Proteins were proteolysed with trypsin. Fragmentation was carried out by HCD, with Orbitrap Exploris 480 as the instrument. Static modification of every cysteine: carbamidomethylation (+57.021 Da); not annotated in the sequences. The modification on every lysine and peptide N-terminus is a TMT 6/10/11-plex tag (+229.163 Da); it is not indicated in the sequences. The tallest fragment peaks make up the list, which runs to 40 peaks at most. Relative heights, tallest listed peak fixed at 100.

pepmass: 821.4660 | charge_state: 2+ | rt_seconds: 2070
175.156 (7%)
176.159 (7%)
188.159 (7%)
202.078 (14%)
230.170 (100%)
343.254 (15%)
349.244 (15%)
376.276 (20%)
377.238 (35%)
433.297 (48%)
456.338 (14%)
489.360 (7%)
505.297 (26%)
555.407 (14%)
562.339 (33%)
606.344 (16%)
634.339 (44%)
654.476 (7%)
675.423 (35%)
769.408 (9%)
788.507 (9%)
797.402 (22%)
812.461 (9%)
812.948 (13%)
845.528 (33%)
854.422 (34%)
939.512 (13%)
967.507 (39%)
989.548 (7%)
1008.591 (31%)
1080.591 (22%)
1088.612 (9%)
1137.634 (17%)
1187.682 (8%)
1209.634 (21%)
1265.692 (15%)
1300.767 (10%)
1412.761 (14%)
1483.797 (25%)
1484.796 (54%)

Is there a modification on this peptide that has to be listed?
No, none to report.

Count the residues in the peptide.
Peptide length = 10 residues.

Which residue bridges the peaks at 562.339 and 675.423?
The peaks are 113.084 apart, matching leucine or isoleucine (L/I) with residue mass 113.084.

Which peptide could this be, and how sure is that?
{"FQEYGIIEGK": "99%"}

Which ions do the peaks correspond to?
230.170: tag ion, 433.297: y2, 634.339: b3, 967.507: b6, 377.238: b1, 675.423: y4, 854.422: b5, 845.528: y6, 562.339: y3, 1008.591: y7, 505.297: b2, 1080.591: b7, 797.402: b4, 1209.634: b8, 376.276: y1, 1137.634: y8, 606.344: a3, 349.244: a1, 1265.692: y9, 939.512: a6, 812.948: parent-NH3++, 788.507: y5, 812.461: parent-H2O++, 769.408: a4

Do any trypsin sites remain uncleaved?
None present.

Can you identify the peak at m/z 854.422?
The peak at m/z 854.422 is b5: the first 5 residues (FQEYG), charge 1+.

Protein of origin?
HlyD family efflux transporter periplasmic adaptor subunit (EG352_18145, A0AAD1DWT1, Chryseobacterium indologenes), residues 358 to 367; it is shared, with other genes numbering 1.